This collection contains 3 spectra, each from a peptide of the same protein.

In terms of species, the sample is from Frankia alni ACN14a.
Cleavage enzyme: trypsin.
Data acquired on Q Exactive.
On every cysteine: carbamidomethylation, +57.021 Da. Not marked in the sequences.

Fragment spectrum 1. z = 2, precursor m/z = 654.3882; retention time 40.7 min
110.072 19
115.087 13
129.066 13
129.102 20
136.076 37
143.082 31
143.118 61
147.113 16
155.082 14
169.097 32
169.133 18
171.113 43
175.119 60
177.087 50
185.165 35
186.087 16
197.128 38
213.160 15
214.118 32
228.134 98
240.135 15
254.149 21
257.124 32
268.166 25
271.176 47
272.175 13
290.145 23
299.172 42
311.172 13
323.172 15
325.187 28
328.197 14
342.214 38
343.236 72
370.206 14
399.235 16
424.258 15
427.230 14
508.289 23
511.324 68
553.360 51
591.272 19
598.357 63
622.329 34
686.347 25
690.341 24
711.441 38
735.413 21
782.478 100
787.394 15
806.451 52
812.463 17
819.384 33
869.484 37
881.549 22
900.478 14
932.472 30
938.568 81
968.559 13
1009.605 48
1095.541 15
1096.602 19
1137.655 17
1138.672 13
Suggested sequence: GLGAAGVAISPAPVK 0.99
Matched peaks: 115.087 int AA-CO | 129.066 int GA | 129.102 y1-H2O | 143.082 int AA | 143.118 a2 | 147.113 y1 | 169.097 int PA | 169.133 int PV-CO | 171.113 b2 | 197.128 int PV | 228.134 b3 | 257.124 int GAAG | 268.166 int APV | 271.176 a4 | 299.172 b4 | 342.214 a5 | 343.236 y3 | 370.206 b5 | 399.235 a6 | 427.230 b6 | 508.289 b7-H2O | 511.324 y5 | 598.357 y6 | 711.441 y7 | 782.478 y8 | 881.549 y9 | 938.568 y10 | 1009.605 y11 | 1137.655 y13

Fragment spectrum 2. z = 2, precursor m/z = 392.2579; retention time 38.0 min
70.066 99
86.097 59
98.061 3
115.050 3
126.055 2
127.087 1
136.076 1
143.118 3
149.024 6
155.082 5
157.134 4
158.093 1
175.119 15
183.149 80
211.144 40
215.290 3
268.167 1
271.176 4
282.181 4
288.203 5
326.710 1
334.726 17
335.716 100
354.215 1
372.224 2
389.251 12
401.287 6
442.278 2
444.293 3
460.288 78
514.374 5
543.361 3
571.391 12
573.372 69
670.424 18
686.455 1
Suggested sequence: LPLATLR 0.99
Matched peaks: 70.066 imm(P) | 86.097 imm(L/I) | 158.093 y1-NH3 | 175.119 y1 | 183.149 a2 | 211.144 b2 | 271.176 y2-NH3 | 282.181 int PLA | 288.203 y2 | 326.710 y6-H2O^2+ | 335.716 y6^2+ | 372.224 y3-NH3 | 389.251 y3 | 442.278 y4-H2O | 460.288 y4 | 573.372 y5 | 670.424 y6

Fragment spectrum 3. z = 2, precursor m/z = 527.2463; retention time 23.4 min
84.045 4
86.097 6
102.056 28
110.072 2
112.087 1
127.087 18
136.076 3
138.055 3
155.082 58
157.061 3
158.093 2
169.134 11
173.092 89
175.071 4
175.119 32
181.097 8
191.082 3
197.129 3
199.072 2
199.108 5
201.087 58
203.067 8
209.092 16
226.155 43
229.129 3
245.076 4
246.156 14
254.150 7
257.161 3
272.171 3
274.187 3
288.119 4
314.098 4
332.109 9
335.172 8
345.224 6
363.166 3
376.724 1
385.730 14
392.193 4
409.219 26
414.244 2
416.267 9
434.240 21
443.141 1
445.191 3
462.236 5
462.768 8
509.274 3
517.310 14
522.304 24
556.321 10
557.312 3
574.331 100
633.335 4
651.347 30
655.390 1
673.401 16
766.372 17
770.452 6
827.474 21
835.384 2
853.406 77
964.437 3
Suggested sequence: AESDELYAR 0.99
Matched peaks: 84.045 imm(E-H2O) | 86.097 imm(L/I) | 102.056 imm(E) | 112.087 imm(R-NH3) | 136.076 imm(Y) | 158.093 y1-NH3 | 173.092 a2 | 175.071 int SD-CO | 175.119 y1 | 201.087 b2 | 203.067 int SD | 229.129 y2-NH3 | 245.076 int DE | 246.156 y2 | 288.119 b3 | 314.098 int ESD-H2O | 332.109 int ESD | 392.193 y3-NH3 | 409.219 y3 | 445.191 int SDEL | 522.304 y4 | 633.335 y5-H2O | 651.347 y5 | 766.372 y6 | 853.406 y7 | 964.437 y8-H2O
Apparently also in the isolation window: EPGPVGTAAVR [z=2] - 274.187 y2 | 345.224 y3 | 517.310 y5 | 574.331 y6 | 673.401 y7 | 770.452 y8 | 827.474 y9

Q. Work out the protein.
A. AB hydrolase-1 domain-containing protein (FRAAL0482, Q0RTE4).

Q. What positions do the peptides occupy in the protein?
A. GLGAAGVAISPAPVK (112-126), LPLATLR (131-137), AESDELYAR (171-179).

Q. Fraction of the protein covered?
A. 11%, that is 31 of 282 residues.